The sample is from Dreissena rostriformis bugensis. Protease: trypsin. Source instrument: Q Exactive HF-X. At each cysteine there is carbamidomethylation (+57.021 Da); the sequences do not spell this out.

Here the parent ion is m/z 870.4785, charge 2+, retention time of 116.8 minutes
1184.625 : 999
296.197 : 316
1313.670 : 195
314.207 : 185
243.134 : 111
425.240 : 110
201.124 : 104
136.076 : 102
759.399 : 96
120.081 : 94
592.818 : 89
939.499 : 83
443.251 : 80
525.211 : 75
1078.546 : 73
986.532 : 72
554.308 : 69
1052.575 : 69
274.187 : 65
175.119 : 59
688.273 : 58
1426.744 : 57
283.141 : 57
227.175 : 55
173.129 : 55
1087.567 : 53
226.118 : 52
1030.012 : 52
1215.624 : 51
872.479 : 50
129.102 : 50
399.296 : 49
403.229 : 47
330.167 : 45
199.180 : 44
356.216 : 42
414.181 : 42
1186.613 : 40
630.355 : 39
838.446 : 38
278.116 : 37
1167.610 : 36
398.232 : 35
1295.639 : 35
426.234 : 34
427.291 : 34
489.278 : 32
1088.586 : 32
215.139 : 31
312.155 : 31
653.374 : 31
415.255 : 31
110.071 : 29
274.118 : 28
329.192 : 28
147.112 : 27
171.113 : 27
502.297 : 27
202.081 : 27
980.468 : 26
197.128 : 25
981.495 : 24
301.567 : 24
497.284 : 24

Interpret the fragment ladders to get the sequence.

The precursor appears at m/z 870.4785 with charge 2+; its neutral mass is 1738.942 Da.

In the y series, reading runs from the C-terminus and begins at water plus a proton (19.018):
y1 175.119: +156.101 = R
y2 274.187: +99.068 = V
y3 403.229: +129.042 = E
y4 502.297: +99.068 = V
y5 630.355: +128.058 = Q
y6 759.399: +129.044 = E
y7 872.479: +113.080 = L/I
y8 986.532: +114.053 = N
y9 1087.567: +101.035 = T
y10 1184.625: +97.058 = P
y11 1313.670: +129.045 = E
y12 1426.744: +113.074 = L/I
End of the y ladder to MH+: 313.21 = a gap that this step does not resolve

We read the b series from the N-terminus, starting from a proton (1.007):
b2 201.124: +200.117 = a mass that would fit L/I + S, or T + V
b3 314.207: +113.083 = L/I
b4 427.291: +113.084 = L/I

Combined: [200.117 Da]LLEPTNLEQVEVR. These steps give only the mass of each gap. Leu and Ile weigh the same, so both are written L.

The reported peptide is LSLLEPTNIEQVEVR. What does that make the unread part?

LS accounts for the 200.117 gap (calc. 200.116).
The whole peptide comes to 1738.947 Da, against 1738.942 measured.

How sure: confident, 99%
Explained peaks:
173.129	a2
175.119	y1
199.180	LL-CO internal
201.124	b2
215.139	LE-CO internal
227.175	LL internal
243.134	LE internal
274.187	y2
296.197	b3-H2O
314.207	b3
356.216	LLE internal
399.296	a4
403.229	y3
426.234	PTNI internal
427.291	b4
443.251	SLLE internal
502.297	y4
592.818	y10 2+
630.355	y5
759.399	y6
872.479	y7
986.532	y8
1087.567	y9
1184.625	y10
1313.670	y11
1426.744	y12